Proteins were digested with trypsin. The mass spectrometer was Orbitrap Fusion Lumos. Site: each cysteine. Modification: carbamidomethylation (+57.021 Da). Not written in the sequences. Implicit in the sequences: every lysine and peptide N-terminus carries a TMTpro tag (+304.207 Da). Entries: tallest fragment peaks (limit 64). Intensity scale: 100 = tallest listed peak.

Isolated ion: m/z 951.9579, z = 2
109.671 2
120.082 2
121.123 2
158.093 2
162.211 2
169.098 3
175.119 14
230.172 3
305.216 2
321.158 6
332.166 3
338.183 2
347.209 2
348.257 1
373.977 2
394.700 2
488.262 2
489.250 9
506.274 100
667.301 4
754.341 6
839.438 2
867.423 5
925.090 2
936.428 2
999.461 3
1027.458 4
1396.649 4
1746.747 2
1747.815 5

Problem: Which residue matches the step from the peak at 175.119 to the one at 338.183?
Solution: The gap is 163.064, which matches tyrosine (Y), residue mass 163.063.

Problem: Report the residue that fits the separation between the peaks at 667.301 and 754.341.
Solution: A residue mass of 87.032, that of serine (S), matches the observed gap of 87.040.

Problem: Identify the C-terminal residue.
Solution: R, that is, arginine.

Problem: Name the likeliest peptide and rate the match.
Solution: SDCSLCLAADPAYR
Posterior probability: 99%

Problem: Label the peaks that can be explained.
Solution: 175.119: y1, 338.183: y2, 506.274: y4, 1396.649: y12, 667.301: b3, 754.341: b4, 867.423: b5, 1027.458: b6, 158.093: y1-NH3, 321.158: y2-NH3, 488.262: y4-H2O, 489.250: y4-NH3, 999.461: a6, 169.098: int. PA, 305.216: whole tag